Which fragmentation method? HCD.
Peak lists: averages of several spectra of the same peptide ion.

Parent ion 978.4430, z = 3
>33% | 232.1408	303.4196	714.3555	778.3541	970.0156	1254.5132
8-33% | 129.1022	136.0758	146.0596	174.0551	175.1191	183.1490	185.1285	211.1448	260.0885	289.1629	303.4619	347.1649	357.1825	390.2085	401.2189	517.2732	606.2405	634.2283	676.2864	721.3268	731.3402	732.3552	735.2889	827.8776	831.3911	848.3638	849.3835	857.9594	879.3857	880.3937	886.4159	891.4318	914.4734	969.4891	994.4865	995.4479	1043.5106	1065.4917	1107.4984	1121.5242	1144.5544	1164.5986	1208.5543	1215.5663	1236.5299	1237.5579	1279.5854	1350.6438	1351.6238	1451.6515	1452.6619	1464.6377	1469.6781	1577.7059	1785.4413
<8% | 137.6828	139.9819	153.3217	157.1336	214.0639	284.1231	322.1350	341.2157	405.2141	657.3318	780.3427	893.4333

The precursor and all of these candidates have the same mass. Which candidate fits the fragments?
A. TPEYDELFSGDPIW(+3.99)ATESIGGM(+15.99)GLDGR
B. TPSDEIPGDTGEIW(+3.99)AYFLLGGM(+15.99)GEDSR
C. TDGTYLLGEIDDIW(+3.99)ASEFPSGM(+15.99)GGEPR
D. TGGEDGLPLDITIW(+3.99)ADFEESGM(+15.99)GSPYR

Result: A, TPEYDELFSGDPIW(+3.99)ATESIGGM(+15.99)GLDGR. Matched b and y ions stand at 17 for A, 1 for B, 2 for C and 2 for D.

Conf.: 99%
Annotated peaks:
778.3541 y(8)
1254.5132 b(11)
232.1408 y(2)
714.3555 y(8)-CH4SO
995.4479 b(8)
1208.5543 y(12)
1452.6619 y(14)-NH3
1236.5299 b(11)-H2O
891.4318 y(9)
721.3268 y(7)
1107.4984 y(11)
401.2189 PIW(+3.99) internal
390.2085 ELF internal
848.3638 b(7)
347.1649 y(3)
1144.5544 y(12)-CH4SO
183.1490 PI-CO internal
517.2732 y(5)
914.4734 y(10)-CH4SO
1279.5854 y(13)
136.0758 imm Y
175.1191 y(1)
1451.6515 y(14)-H2O
735.2889 b(6)
606.2405 b(5)
1469.6781 y(14)
1464.6377 b(13)
1043.5106 y(11)-CH4SO
634.2283 PEYDE internal
260.0885 SGD internal
211.1448 PI internal
831.3911 y(16)-H2O 2+
405.2141 LFSG internal
657.3318 y(7)-CH4SO